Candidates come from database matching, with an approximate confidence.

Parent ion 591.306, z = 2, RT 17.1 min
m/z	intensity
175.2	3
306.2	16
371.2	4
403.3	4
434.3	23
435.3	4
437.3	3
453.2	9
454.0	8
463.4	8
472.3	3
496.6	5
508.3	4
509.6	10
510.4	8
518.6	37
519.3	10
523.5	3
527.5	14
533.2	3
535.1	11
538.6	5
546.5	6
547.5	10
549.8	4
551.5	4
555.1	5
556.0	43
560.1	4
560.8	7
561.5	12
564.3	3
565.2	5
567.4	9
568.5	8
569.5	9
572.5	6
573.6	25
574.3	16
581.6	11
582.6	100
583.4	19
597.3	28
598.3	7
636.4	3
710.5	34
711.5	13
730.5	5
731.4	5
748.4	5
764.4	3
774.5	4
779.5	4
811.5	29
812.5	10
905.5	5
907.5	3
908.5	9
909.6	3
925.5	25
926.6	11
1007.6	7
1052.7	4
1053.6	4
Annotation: 175.2 y1 +R | 306.2 y2 +M | 434.3 y3 +K | 597.3 y4 +Y | 710.5 y5 +L | 811.5 y6 +T | 925.5 y7 +N | 463.4 y7++ | 1053.6 y8 +Q | 527.5 y8++ | 556.0 y9++ +G | 371.2 b4 | 472.3 b5 +T | 748.4 b7 +LY | 1007.6 b9 +KM | 907.5 y7-H2O | 908.5 y7-NH3 | 518.6 y8-H2O++ | 567.4 b6-H2O | 730.5 b7-H2O | 731.4 b7-NH3 | 582.6 precursor-H2O++ | 435.3 y3 iso1 | 598.3 y4 iso1 | 711.5 y5 iso1 | 812.5 y6 iso1 | 909.6 y7-NH3 iso1 | 926.6 y7 iso1
Best candidate: AGQNTLYKMR
ID confidence: very high, 99%
Close rivals: none
Modifications: none; Molecular formula: C50H84N16O15S; Bonds covered: 9 of 9; Precursor neutral mass: 1180.597 Da

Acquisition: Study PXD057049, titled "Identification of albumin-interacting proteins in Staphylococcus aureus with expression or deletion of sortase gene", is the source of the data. The sample was obtained from Staphylococcus aureus. Sample conditions: genotype: wild type; treatment: albumin bait; extract: albumin pull-down. The proteins were cleaved with trypsin. MS/MS on LTQ Orbitrap Elite, fragmentation by CID. Low-resolution MS/MS; allow 0.5 m/z on fragment masses.